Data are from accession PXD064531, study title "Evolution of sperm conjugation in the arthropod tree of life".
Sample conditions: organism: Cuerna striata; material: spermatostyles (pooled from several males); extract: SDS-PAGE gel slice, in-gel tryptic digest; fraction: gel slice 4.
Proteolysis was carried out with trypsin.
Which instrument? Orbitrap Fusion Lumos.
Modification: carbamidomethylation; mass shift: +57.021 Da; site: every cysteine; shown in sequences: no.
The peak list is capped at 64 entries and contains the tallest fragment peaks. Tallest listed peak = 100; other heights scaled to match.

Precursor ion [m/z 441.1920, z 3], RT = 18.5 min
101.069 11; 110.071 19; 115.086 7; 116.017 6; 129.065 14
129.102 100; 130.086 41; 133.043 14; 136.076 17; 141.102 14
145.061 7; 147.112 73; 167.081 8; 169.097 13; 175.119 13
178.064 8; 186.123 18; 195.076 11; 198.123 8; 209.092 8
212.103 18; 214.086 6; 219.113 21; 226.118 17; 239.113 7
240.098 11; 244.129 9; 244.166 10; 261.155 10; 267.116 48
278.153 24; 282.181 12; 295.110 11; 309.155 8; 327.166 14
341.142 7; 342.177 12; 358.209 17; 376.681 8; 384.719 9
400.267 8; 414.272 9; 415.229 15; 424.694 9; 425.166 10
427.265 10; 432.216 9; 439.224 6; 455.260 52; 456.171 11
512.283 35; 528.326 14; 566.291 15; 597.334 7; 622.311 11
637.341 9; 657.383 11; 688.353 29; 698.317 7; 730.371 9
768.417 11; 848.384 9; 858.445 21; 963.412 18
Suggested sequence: QETDCCQRPK (0.99)
Mods: only the fixed ones | Molecular formula: C50H84N18O20S2 | Theoretical neutral mass: 1320.5551 Da | Precursor mass error: -0.7 ppm | Share of listed intensity explained: 35% | Bond coverage: 7 of 9 | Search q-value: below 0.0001
Peak labels: y1 +K 147.112, y2 +P 244.166, y3 +R 400.267, y4 +Q 528.326, y5 +C 688.353, y6 +C 848.384, y6^2 424.694, y7 +D 963.412, y1-H2O 129.102, y1-NH3 130.086, b2-H2O 240.098, b3-H2O 341.142, b4-H2O 456.171, a1 101.069, imm(C(cam)) 133.043